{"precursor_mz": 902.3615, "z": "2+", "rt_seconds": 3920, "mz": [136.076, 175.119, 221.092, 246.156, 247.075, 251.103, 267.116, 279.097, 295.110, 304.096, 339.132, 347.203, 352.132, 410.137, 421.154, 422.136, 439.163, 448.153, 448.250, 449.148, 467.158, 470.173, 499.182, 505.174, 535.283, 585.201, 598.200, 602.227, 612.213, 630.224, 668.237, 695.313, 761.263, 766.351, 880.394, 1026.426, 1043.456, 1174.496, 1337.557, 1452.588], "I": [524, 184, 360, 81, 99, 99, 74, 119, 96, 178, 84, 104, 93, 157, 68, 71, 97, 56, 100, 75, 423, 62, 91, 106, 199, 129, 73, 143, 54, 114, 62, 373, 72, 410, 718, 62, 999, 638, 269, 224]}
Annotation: y1 175.119 | y2 246.156 | y3 347.203 | y4 448.250 | y5 535.283 | y6 695.313 | y7 766.351 | y8 880.394 | y9 1043.456 | y10 1174.496 | y11 1337.557 | y12 1452.588 | b2 221.092 | b3 352.132 | b4 467.158 | b5 630.224 | b6 761.263 | y9-NH3 1026.426 | b4-H2O 449.148 | b5-H2O 612.213 | a4 439.163 | a5 602.227 | MD internal 247.075 | DY-CO internal 251.103 | YM-CO internal 267.116 | DY internal 279.097 | YM internal 295.110 | GMD internal 304.096 | MDY internal 410.137 | imm. Y 136.076
Shortlist:
1. YGMDYMYNAC(cam)STTAR | confident
Bond coverage: 13 of 14
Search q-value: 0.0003
Protein match: Ketol-acid reductoisomerase, mitochondrial (A0A0F7SK34)
Residues the ladder does not order: Y1-G2

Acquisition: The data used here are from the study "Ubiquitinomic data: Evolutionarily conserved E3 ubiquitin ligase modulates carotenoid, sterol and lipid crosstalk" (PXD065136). Organism(s): Phaffia rhodozyma. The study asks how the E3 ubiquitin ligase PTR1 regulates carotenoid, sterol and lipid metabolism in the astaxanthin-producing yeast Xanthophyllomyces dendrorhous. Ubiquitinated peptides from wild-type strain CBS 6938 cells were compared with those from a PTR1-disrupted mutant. Cleavage enzyme: trypsin. How were the spectra acquired? On Q Exactive HF-X, using HCD.